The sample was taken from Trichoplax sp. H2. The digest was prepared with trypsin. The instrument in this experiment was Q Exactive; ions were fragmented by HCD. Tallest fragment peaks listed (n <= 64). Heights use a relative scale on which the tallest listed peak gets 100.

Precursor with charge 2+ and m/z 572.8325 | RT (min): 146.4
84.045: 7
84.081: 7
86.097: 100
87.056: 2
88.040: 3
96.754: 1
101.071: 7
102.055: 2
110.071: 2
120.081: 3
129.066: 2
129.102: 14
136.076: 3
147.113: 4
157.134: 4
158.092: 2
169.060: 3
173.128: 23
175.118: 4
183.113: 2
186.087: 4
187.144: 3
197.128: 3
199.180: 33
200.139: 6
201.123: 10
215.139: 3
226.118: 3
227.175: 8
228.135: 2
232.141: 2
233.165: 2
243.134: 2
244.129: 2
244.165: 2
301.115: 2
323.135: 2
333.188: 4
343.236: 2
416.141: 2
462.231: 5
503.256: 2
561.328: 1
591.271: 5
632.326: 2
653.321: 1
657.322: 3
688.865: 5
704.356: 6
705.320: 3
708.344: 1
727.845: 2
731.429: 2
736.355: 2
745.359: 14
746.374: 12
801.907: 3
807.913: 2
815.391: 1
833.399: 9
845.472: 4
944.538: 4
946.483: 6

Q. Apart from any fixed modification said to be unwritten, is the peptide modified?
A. Nope.

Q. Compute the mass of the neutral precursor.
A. From (m/z − 1.00728) × 2 we get 1143.650 Da.

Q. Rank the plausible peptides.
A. TVVNGLATLEK (almost certain)

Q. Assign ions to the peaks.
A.
imm(E-H2O): 84.05
imm(K-NH3): 84.08
imm(L/I): 86.10
imm(N): 87.06
imm(E): 102.06
y1-H2O: 129.10
y1: 147.11
a2: 173.13
b2-H2O: 183.11
b2: 201.12
y5: 561.33
y7: 731.43
y8: 845.47
y9: 944.54
Looks chimeric with: ILGQDDKIELEETGR [z=3] - y1 175.12, b2 227.18, y2 232.14, y3 333.19, y4 462.23, y5 591.27, y6 704.36, y7 833.40, y8 946.48